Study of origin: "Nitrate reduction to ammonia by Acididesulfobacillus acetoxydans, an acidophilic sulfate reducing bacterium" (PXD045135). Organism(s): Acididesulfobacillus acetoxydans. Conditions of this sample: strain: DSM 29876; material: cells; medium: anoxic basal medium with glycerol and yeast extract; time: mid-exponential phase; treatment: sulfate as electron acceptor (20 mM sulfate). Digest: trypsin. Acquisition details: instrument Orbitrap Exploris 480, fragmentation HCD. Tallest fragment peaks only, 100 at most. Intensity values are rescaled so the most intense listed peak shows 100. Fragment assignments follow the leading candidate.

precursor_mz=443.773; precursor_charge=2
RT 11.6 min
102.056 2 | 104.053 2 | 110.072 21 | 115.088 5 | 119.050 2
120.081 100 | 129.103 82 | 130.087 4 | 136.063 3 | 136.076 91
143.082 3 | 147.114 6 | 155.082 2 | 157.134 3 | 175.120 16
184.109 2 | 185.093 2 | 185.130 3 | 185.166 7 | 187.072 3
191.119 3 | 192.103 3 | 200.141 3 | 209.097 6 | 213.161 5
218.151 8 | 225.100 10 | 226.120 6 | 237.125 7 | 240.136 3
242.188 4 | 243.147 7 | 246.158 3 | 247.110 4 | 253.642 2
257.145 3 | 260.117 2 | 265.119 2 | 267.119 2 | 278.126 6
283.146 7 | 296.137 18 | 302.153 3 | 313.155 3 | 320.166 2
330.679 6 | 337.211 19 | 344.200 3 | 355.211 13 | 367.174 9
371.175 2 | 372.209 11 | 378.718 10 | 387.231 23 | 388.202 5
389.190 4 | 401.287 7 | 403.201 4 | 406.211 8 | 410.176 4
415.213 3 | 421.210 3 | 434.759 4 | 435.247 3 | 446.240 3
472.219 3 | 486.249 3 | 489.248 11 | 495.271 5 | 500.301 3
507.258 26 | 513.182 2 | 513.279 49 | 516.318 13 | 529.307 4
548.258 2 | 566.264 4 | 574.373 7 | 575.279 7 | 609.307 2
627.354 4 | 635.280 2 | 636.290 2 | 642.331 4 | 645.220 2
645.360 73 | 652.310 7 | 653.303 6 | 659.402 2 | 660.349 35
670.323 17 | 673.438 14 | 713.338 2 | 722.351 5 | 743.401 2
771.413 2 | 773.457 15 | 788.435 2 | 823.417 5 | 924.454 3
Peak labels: 175.120 (y1 +R) | 401.287 (y3 +LI) | 516.318 (y4 +D) | 645.360 (y5 +E) | 773.457 (y6 +K) | 387.231 (y6(2+)) | 242.188 (b2 +LK) | 627.354 (y5-H2O) | 378.718 (y6-NH3(2+)) | 102.056 (immonium E)
Best match: LKEDLIR
ID confidence: highly likely, 95%
Lower-ranked matches: none in contention
Mods: none
Calculated mass: 885.5284 Da
Matched intensity: 17%
Backbone bonds with an ion: 5 of 6
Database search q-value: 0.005
Species: Acididesulfobacillus acetoxydans
Order not fixed by the main ion series: none
Probably co-isolated: NKYTYFASHAK, charge 3, m/z 443.89; its peaks: 147.114 (y1) | 218.151 (y2) | 243.147 (b2) | 355.211 (y3) | 406.211 (b3) | 507.258 (b4) | 513.279 (y5) | 660.349 (y6) | 670.323 (b5) | 823.417 (y7)